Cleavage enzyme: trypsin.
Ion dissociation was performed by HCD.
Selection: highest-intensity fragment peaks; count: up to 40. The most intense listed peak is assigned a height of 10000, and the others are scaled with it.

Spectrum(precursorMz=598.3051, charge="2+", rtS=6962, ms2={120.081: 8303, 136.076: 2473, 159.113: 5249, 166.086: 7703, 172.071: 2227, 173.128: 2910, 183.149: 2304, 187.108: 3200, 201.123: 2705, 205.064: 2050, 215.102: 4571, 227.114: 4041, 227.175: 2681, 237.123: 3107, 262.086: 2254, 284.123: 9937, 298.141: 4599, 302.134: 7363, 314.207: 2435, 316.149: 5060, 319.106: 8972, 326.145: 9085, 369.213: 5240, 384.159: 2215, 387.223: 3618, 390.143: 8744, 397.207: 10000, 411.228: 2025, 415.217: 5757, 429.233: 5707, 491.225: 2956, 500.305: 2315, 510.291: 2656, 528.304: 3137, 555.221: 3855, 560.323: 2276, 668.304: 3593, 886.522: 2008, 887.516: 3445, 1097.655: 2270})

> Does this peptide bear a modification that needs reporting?
Yes. The peptide carries the following: oxidation on M10.

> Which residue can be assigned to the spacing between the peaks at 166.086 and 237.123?
Difference 71.037, in line with alanine (A) (residue mass 71.037).

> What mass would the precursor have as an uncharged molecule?
1194.596 Da = 2 × (m/z − 1.00728).

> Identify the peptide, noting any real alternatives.
VDSIIIGGGM[+15.9949]AF
How sure: very strong
Other contenders: none

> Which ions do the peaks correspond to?
120.081 imm F, 166.086 y1, 172.071 internal GGG, 173.128 internal SI-CO, 187.108 a2, 201.123 internal SI, 205.064 internal GM[+15.9949], 215.102 b2, 227.175 internal II, 237.123 y2, 262.086 internal GGM[+15.9949], 284.123 b3-H2O, 298.141 internal DSI-H2O, 302.134 b3, 314.207 internal SII, 316.149 internal DSI, 319.106 internal GGGM[+15.9949], 384.159 y3, 387.223 a4, 397.207 b4-H2O, 415.217 b4, 429.233 internal DSII, 491.225 y6-CH4SO, 500.305 a5, 510.291 b5-H2O, 528.304 b5, 555.221 y6, 668.304 y7

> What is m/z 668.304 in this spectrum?
That's y7 at m/z 668.304, in other words the last 7 residues (IGGGMAF), charge 1+.

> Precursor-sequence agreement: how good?
+0.2 ppm, based on a calculated m/z of 598.3050.

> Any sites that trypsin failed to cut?
Count: 0.